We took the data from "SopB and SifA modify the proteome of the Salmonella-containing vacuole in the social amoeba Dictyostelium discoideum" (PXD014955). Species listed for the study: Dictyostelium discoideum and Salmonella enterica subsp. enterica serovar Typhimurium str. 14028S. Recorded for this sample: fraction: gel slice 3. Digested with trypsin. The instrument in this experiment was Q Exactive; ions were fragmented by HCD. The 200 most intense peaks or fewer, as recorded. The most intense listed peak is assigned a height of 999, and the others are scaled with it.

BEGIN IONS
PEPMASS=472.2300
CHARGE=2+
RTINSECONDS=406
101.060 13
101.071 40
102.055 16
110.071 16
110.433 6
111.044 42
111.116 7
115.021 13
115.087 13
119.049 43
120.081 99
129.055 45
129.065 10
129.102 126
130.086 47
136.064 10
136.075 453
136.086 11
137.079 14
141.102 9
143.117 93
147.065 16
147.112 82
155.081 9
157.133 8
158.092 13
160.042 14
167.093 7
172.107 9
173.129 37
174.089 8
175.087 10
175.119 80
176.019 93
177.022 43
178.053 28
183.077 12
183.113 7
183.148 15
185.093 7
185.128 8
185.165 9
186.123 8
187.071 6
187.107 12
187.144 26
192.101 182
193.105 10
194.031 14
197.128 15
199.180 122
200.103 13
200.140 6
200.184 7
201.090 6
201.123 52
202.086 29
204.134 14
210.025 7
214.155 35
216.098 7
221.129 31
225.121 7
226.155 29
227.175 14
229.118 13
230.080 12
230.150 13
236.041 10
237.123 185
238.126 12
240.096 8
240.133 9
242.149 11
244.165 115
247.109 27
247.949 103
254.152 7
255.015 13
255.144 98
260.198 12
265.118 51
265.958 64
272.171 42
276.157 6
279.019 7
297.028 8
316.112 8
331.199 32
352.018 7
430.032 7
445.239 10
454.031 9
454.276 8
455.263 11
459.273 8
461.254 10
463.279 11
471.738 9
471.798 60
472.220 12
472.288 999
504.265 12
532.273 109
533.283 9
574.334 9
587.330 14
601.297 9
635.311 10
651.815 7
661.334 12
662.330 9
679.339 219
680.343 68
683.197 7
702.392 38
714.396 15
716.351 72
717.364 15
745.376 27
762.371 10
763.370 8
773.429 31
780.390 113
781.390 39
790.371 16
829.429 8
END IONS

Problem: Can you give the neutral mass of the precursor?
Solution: 942.445 Da. Working: subtract the proton mass 1.00728 from the m/z, then multiply by 2.

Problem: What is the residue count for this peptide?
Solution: It has 8 residues.

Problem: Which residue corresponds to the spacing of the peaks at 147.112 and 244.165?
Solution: Measured gap 97.053 versus residue mass 97.053: a match to proline (P).

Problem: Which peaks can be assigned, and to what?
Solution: 147.112 [y1 +K], 244.165 [y2 +P], 331.199 [y3 +S], 445.239 [y4 +N], 532.273 [y5 +S], 679.339 [y6 +F], 780.390 [y7 +T], 265.118 [b2 +YT], 129.102 [y1-H2O], 130.086 [y1-NH3], 226.155 [y2-H2O], 661.334 [y6-H2O], 762.371 [y7-H2O], 247.109 [b2-H2O], 237.123 [a2], 185.093 [int(SP)], 120.081 [Imm-F], 136.075 [Imm-Y], 137.079 [Imm-Y iso1], 238.126 [a2 iso1], 680.343 [y6 iso1], 763.370 [y7-H2O iso1], 781.390 [y7 iso1]

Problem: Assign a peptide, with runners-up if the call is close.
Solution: {"YTFSNSPK": "99%"}

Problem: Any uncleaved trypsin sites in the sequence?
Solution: The peptide contains none.

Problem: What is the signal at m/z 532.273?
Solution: The signal at m/z 532.273 corresponds to y5, namely the last 5 residues (SNSPK), charge 1+.